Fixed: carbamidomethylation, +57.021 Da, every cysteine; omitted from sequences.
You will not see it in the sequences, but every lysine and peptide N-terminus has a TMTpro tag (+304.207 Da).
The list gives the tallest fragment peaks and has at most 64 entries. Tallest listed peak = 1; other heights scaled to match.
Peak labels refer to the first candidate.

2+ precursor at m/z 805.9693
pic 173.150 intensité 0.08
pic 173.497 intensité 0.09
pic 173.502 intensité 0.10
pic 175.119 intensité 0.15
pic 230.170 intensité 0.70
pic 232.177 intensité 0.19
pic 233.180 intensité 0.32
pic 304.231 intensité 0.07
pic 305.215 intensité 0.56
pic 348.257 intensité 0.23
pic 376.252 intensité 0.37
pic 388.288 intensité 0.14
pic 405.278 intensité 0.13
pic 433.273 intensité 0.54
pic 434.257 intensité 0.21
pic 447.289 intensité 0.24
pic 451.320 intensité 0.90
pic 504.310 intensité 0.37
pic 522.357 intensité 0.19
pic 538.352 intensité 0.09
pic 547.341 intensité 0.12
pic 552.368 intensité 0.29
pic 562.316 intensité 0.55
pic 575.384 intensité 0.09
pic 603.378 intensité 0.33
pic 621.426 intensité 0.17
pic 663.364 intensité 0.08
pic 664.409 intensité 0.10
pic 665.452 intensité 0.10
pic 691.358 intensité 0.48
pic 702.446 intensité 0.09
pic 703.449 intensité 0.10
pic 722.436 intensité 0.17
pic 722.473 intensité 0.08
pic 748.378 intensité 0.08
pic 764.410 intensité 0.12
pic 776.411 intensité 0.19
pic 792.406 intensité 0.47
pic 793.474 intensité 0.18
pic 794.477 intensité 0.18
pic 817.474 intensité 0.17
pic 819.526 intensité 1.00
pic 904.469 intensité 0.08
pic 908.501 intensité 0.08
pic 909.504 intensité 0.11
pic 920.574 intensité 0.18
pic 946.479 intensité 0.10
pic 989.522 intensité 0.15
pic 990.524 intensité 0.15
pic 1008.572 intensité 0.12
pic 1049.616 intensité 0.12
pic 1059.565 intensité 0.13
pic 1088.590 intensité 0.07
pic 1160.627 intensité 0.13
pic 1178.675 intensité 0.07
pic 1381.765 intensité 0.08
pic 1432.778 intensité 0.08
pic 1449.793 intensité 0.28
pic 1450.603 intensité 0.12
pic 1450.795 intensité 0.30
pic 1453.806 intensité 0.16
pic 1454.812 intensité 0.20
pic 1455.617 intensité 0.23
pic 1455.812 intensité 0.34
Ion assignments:
  451.320 y1
  552.368 y2
  665.452 y3
  722.473 y4
  819.526 y5
  920.574 y6
  1049.616 y7
  376.252 b1
  447.289 b2
  562.316 b3
  691.358 b4
  792.406 b5
  946.479 b7
  1059.565 b8
  348.257 a1
  663.364 a4
  764.410 a5
  305.215 tag ion
Candidate: AADETPGLTK
Conf.: 99%
Mods: only the fixed ones
Error: +4.2 ppm
Measured neutral mass: 1609.924 Da
Residues the ladder does not order: none

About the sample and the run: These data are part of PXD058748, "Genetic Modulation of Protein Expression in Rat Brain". Sample: Rattus norvegicus. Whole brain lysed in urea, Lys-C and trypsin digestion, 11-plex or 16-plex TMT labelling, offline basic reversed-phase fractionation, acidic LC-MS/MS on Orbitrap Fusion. Conditions of this sample: material: whole brain. The protein sample was treated with trypsin for digestion. The fragmentation method was HCD, and the measurements were made on Orbitrap Fusion.